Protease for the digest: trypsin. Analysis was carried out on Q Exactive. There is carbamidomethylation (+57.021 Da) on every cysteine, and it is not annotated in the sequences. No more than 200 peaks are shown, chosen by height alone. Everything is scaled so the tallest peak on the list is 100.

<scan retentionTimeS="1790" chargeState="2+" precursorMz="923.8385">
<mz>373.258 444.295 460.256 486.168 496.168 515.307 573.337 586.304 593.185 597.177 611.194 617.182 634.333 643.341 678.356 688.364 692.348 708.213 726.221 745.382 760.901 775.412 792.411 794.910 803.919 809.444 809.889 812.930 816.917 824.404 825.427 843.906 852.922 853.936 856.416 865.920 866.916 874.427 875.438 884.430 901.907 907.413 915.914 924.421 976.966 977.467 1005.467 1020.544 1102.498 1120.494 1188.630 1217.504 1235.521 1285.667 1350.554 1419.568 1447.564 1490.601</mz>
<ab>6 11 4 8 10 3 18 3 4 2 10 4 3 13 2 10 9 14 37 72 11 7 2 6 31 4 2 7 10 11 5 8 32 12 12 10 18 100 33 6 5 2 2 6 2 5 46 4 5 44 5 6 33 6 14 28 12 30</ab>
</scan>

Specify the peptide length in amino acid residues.
Residue count: 16.

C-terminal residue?
Arginine, R.

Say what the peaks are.
874.427: y(8)
745.382: y(7)
1005.467: y(9)
1120.494: y(10)
875.438: y(8) 13C
1235.521: y(11)
1490.601: y(14)-98
1419.568: y(13)-98
573.337: y(5)
1350.554: y(12)
856.416: y(8)-18
444.295: y(4)
688.364: y(6)
373.258: y(3)
1217.504: y(11)-18

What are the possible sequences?
1. EEAS[+79.9663]DDDMEGDEAVVR, 99%